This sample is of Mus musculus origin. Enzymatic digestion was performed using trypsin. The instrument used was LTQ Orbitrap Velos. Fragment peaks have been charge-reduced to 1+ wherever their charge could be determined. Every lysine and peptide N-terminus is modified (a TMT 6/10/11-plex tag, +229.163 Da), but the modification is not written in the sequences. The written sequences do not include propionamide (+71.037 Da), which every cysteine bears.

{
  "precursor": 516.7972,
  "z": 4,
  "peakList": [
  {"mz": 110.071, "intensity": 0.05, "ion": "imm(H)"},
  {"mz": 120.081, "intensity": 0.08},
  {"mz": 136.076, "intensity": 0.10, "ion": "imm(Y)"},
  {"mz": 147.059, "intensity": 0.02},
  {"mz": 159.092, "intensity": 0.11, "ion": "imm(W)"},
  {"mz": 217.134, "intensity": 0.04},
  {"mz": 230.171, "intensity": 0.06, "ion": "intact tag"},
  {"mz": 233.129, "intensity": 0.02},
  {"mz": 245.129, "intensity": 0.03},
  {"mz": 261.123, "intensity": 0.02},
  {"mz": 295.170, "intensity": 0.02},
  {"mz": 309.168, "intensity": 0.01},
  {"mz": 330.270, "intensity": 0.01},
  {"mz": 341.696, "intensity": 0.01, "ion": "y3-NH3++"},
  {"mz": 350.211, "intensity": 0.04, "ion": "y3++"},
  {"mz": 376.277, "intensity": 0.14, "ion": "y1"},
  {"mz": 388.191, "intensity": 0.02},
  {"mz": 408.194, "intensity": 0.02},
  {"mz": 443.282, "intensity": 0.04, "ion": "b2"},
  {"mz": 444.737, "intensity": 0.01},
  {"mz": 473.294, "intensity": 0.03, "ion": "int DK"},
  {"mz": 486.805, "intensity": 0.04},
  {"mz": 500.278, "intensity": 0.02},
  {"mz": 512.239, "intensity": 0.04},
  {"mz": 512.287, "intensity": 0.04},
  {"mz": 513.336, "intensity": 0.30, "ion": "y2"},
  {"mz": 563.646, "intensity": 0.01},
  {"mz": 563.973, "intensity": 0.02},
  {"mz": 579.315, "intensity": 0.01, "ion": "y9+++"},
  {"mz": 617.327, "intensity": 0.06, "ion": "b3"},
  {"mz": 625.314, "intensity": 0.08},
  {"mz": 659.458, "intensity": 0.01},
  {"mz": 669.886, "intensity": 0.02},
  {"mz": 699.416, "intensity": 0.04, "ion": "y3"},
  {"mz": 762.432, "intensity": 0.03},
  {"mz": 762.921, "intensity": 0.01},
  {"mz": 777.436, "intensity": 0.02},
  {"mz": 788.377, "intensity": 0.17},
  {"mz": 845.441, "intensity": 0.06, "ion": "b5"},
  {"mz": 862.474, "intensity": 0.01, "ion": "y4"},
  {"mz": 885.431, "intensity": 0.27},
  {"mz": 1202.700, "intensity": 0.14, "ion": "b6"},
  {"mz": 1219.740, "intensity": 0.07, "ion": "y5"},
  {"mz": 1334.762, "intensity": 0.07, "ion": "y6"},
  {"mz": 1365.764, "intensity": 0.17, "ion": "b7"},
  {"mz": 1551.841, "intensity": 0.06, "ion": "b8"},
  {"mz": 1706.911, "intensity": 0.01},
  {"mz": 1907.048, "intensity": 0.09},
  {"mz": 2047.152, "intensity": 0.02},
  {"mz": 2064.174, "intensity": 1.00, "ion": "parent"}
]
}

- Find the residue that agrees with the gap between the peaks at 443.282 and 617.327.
  Subtraction gives 174.045, which matches the residue mass of cysteine (C) with propionamide (174.046).

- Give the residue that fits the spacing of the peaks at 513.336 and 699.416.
  A difference of 186.080 is observed; it matches tryptophan (W), residue mass 186.079.

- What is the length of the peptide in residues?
  A total of 10 residues.

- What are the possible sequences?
  VNCLDKYWHK
Confidence: 99%
Alternatives: none close